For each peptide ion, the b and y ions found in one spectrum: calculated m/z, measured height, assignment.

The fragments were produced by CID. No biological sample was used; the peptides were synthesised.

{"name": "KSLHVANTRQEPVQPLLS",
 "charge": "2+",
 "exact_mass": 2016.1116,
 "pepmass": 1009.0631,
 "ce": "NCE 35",
 "peak_list": [[329.218, 18, "b3"], [332.218, 19, "y3"], [429.271, 682, "y4"], [466.277, 246, "b4"], [504.291, 52, "b9(2+)"], [557.329, 170, "y5"], [565.346, 466, "b5"], [568.320, 71, "b10(2+)"], [632.841, 158, "b11(2+)"], [634.354, 39, "y11(2+)"], [636.383, 246, "b6"], [656.398, 42, "y6"], [681.368, 77, "b12(2+)"], [691.375, 10, "y12(2+)"], [730.902, 639, "b13(2+)"], [750.426, 206, "b7"], [753.451, 950, "y7"], [776.428, 153, "y14(2+)"], [794.931, 5249, "b14(2+)"], [843.458, 361, "b15(2+)"], [844.958, 453, "y15(2+)"], [851.473, 285, "b8"], [882.493, 253, "y8"], [900.000, 3186, "b16(2+)"], [901.500, 813, "y16(2+)"], [945.016, 1019, "y17(2+)"], [956.542, 10000, "b17(2+)"], [1135.633, 347, "b10"], [1166.653, 229, "y10"], [1264.676, 2330, "b11"], [1267.700, 342, "y11"], [1361.728, 65, "b12"], [1381.743, 508, "y12"], [1452.781, 1229, "y13"], [1460.797, 957, "b13"], [1551.849, 436, "y14"], [1588.855, 1316, "b14"], [1688.908, 84, "y15"], [1801.992, 12, "y16"], [1889.024, 5, "y17"]]}

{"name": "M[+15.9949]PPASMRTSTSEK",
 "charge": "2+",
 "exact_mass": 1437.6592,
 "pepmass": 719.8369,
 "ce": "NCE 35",
 "peak_list": [[245.095, 87, "b2"], [276.155, 269, "y2"], [342.148, 704, "b3"], [363.187, 939, "y3"], [394.183, 134, "b7(2+)"], [413.185, 160, "b4"], [444.707, 202, "b8(2+)"], [464.235, 314, "y4"], [470.232, 321, "y8(2+)"], [500.217, 137, "b5"], [513.748, 460, "y9(2+)"], [582.263, 776, "b11(2+)"], [597.793, 10000, "y11(2+)"], [631.258, 621, "b6"], [646.319, 6265, "y12(2+)"], [646.784, 6265, "b12(2+)"], [787.359, 513, "b7"], [808.416, 226, "y7"], [939.456, 316, "y8"], [975.439, 466, "b9"], [1026.488, 833, "y9"], [1076.486, 463, "b10"], [1097.526, 1016, "y10"], [1163.518, 726, "b11"], [1194.578, 5186, "y11"], [1291.631, 573, "y12"], [1292.561, 1941, "b12"]]}

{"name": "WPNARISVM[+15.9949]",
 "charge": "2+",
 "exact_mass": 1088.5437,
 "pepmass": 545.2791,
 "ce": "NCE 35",
 "peak_list": [[166.053, 4485, "y1"], [265.122, 2446, "y2"], [284.139, 1509, "b2"], [311.173, 132, "y5(2+)"], [313.164, 141, "b5(2+)"], [352.154, 2469, "y3"], [369.706, 166, "b6(2+)"], [398.182, 878, "b3"], [413.222, 414, "b7(2+)"], [452.239, 10000, "y8(2+)"], [462.756, 2568, "b8(2+)"], [465.238, 734, "y4"], [469.219, 839, "b4"], [621.339, 1587, "y5"], [625.320, 859, "b5"], [692.376, 4626, "y6"], [738.405, 4180, "b6"], [806.419, 4939, "y7"], [825.437, 1157, "b7"], [903.472, 5747, "y8"], [924.505, 4993, "b8"]]}

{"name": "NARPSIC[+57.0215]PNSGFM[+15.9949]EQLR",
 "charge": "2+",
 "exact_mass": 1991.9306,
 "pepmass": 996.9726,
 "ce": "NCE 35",
 "peak_list": [[288.203, 754, "y2"], [342.188, 5386, "b3"], [416.262, 7783, "y3"], [492.234, 358, "y8(2+)"], [526.273, 1254, "b5"], [545.304, 1344, "y4"], [549.256, 414, "y9(2+)"], [549.261, 414, "b10(2+)"], [577.772, 482, "b11(2+)"], [639.357, 5337, "b6"], [651.306, 473, "b12(2+)"], [677.798, 1035, "y11(2+)"], [692.340, 1489, "y5"], [799.388, 7222, "b7"], [826.382, 5327, "y14(2+)"], [839.408, 2595, "y6"], [853.375, 418, "b15(2+)"], [896.429, 3848, "y7"], [896.441, 3848, "b8"], [904.433, 3660, "y15(2+)"], [909.917, 3459, "b16(2+)"], [939.951, 7710, "y16(2+)"], [983.461, 1658, "y8"], [1010.484, 3208, "b9"], [1097.504, 3062, "y9"], [1097.516, 3062, "b10"], [1154.537, 1412, "b11"], [1194.557, 6211, "y10"], [1301.606, 3821, "b12"], [1354.588, 4424, "y11"], [1448.641, 1272, "b13"], [1467.672, 986, "y12"], [1554.704, 308, "y13"], [1577.683, 5649, "b14"], [1651.757, 10000, "y14"], [1705.742, 477, "b15"], [1807.858, 333, "y15"], [1818.826, 4978, "b16"]]}

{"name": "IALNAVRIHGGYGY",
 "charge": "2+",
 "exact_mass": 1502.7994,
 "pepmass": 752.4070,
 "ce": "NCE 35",
 "peak_list": [[239.103, 294, "y2"], [298.213, 121, "b3"], [402.166, 585, "y3"], [412.255, 191, "b4"], [426.277, 15, "b8(2+)"], [459.187, 145, "y4"], [483.293, 330, "b5"], [494.806, 1012, "b9(2+)"], [511.264, 62, "y9(2+)"], [516.209, 1356, "y5"], [523.317, 1030, "b10(2+)"], [546.783, 188, "y10(2+)"], [551.828, 2595, "b11(2+)"], [582.361, 317, "b6"], [603.804, 1549, "y11(2+)"], [633.359, 6206, "b12(2+)"], [653.268, 4443, "y6"], [660.346, 4177, "y12(2+)"], [661.870, 5679, "b13(2+)"], [695.865, 1912, "y13(2+)"], [738.462, 1383, "b7"], [766.352, 984, "y7"], [851.546, 4744, "b8"], [922.453, 3445, "y8"], [988.605, 10000, "b9"], [1021.521, 2334, "y9"], [1045.626, 1301, "b10"], [1092.558, 1641, "y10"], [1102.648, 720, "b11"], [1206.601, 1565, "y11"], [1265.711, 49, "b12"], [1319.686, 536, "y12"], [1322.733, 29, "b13"], [1390.723, 66, "y13"]]}

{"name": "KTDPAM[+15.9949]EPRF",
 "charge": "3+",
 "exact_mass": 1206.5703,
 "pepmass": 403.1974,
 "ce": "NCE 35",
 "peak_list": [[166.086, 1741, "y1"], [173.092, 64, "b3(2+)"], [210.124, 928, "y3(2+)"], [221.618, 269, "b4(2+)"], [230.150, 277, "b2"], [257.137, 2092, "b5(2+)"], [274.645, 247, "y4(2+)"], [322.187, 595, "y2"], [330.655, 10000, "b6(2+)"], [345.177, 1769, "b3"], [348.163, 7100, "y5(2+)"], [383.681, 873, "y6(2+)"], [395.176, 8623, "b7(2+)"], [419.240, 6562, "y3"], [432.208, 1096, "y7(2+)"], [442.230, 2896, "b4"], [489.721, 983, "y8(2+)"], [513.267, 8867, "b5"], [521.753, 2087, "b9(2+)"], [540.245, 638, "y9(2+)"], [548.283, 7402, "y4"], [660.302, 853, "b6"], [695.318, 3413, "y5"], [766.355, 15, "y6"], [789.345, 276, "b7"], [863.408, 13, "y7"]]}